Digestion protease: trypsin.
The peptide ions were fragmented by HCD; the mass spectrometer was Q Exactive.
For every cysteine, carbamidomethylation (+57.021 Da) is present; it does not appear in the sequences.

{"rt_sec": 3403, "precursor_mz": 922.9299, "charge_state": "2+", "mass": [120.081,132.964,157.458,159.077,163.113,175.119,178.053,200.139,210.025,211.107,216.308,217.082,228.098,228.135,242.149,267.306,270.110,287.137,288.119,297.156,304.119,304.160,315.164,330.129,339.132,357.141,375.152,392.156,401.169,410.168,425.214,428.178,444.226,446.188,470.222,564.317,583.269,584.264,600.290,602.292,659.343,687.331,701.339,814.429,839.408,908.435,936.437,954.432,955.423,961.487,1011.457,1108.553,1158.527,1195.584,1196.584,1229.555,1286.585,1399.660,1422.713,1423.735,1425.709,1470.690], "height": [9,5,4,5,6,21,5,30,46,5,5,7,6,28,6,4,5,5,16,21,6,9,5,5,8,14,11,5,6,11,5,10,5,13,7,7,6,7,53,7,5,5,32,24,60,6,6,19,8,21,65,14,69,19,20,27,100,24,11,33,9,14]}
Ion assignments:
120.081: imm. F
159.077: b2
175.119: y1
217.082: internal SE
228.098: b3-H2O
242.149: internal ALG
270.110: internal SEA-H2O
287.137: y2-NH3
288.119: internal SEA
304.160: y2
357.141: b4-H2O
375.152: b4
428.178: b5-H2O
446.188: b5
564.317: y4
687.331: b8
839.408: y7
936.437: y8-H2O
954.432: y8
1011.457: y9
1158.527: y10
1229.555: y11
1286.585: y12
1399.660: y13
1470.690: y14
Candidates, best first:
- ASSEALGAFGN(deam)GSMFIER 0.99
PTMs: deamidation on N11 | Elemental formula: C79H121N21O28S | Theoretical neutral mass: 1843.8411 Da | Precursor error: +2.3 ppm | Share of listed intensity explained: 52% | Backbone bonds with an ion: 12 of 17 | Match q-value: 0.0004 | Observed mass: 1843.845 Da | Order not fixed by the main ion series: A1-S2, S3-E4, G12-M14, F15-I16